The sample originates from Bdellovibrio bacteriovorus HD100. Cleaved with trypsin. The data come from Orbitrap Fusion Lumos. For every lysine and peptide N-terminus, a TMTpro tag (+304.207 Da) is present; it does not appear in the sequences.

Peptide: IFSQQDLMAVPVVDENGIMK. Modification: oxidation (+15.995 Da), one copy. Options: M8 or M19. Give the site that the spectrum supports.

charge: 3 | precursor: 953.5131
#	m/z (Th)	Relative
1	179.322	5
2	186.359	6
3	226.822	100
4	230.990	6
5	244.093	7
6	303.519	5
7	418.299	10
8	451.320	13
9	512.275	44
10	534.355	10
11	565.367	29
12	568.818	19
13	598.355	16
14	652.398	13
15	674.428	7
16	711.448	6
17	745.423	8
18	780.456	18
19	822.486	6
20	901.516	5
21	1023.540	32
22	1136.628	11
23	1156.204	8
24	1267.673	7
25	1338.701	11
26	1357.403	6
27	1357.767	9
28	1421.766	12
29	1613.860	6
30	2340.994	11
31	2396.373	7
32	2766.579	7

What is seen for y2 at 598.355, b9 at 1338.701 and y10 at 1421.766 fits M19 and does not fit M8. Position of the modification: M19. Written out: IFSQQDLMAVPVVDENGIM(ox)K.

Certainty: secure, 99%
Ion assignments: 418.299: b1, 451.320: y1, 534.355: y2-CH4SO, 565.367: b2, 598.355: y2, 652.398: b3, 711.448: y3, 780.456: b4, 1023.540: b6, 1136.628: b7, 1267.673: b8, 1338.701: b9, 1357.767: y10-CH4SO, 1421.766: y10